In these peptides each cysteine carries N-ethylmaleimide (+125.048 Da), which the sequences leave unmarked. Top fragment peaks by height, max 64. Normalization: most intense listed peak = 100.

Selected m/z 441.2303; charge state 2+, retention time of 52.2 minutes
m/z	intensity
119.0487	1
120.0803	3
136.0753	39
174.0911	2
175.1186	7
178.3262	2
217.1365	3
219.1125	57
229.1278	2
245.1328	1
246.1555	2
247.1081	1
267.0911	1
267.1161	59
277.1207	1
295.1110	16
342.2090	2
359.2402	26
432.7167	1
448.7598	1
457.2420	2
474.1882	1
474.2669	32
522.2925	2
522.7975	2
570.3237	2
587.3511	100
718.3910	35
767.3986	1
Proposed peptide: YMIDLAR
P(correct): 99%
Alternatives: n/a
Modified residues: none; Chemical formula: C39H64N10O11S; Theoretical neutral mass: 880.4477 Da; Mass error: -1.8 ppm; Matched intensity: 81%; Bond coverage: 6 of 6; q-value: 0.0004; Precursor neutral mass: 880.446 Da
Peak annotations: 175.1186 is y1; 246.1555 is y2; 359.2402 is y3; 474.2669 is y4; 587.3511 is y5; 718.3910 is y6; 295.1110 is b2; 229.1278 is y2-NH3; 457.2420 is y4-NH3; 570.3237 is y5-NH3; 267.1161 is a2; 432.7167 is prec-NH3++; 217.1365 is internal MI-CO; 245.1328 is internal MI; 136.0753 is imm(Y)

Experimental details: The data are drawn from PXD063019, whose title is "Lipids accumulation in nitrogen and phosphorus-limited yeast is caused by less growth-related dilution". The study covers Yarrowia lipolytica and Rhodotorula toruloides. Recorded for this sample: strain: IFO0880; material: cells; method: label-free data-dependent acquisition, Orbitrap Fusion Lumos. Protease used: trypsin. Fragment ions were generated by HCD.